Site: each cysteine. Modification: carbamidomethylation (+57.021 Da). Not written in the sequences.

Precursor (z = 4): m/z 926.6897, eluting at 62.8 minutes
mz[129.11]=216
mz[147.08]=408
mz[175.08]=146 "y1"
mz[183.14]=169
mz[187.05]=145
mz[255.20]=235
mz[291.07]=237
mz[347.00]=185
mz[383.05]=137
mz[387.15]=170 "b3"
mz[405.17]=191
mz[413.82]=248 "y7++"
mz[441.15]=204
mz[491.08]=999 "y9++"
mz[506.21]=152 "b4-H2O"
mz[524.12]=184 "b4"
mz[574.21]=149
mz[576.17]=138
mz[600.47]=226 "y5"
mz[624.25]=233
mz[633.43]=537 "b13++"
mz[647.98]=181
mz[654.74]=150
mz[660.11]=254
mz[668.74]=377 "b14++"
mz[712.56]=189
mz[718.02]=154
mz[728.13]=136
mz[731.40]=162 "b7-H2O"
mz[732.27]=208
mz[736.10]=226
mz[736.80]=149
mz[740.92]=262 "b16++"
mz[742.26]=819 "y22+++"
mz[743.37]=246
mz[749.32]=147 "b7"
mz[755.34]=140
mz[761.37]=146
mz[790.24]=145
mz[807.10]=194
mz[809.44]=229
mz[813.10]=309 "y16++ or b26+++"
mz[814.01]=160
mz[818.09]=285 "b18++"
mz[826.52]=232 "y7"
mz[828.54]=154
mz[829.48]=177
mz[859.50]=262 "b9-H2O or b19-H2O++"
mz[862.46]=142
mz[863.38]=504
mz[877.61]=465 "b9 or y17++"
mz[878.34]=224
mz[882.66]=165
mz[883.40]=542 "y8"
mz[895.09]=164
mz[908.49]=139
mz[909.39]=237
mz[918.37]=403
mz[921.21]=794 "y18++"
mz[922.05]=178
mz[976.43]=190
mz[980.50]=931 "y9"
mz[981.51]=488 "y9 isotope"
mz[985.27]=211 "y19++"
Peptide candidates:
* EKEHPAGGASGEDASGPGTQSETAGKTDAPGPELQALR, probability 99%
PTMs: none
Theoretical neutral mass: 3702.7358 Da
Error: -1.6 ppm
Share of listed intensity explained: 52%
Backbone bonds with an ion: 14 of 37
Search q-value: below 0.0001
Species: Mus musculus
Order not shown by the fragments: E1-E3, P5-G7, G8-D13, S15-G16, P17-G18, S21-A29, P32-E33, L34-L37

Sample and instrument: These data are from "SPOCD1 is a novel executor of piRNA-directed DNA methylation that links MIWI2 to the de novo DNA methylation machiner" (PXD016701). The sample was prepared from Mus musculus. The sample: material: foetal testis; time: embryonic day 16.5; genotype: Spocd1 HA-tagged (Spocd1HA/+); treatment: benzonase; extract: anti-HA immunoprecipitation. The proteins had been digested by trypsin. These are HCD spectra acquired on Orbitrap Fusion Lumos. Fragments were measured at unit resolution, so match them within 0.5 m/z.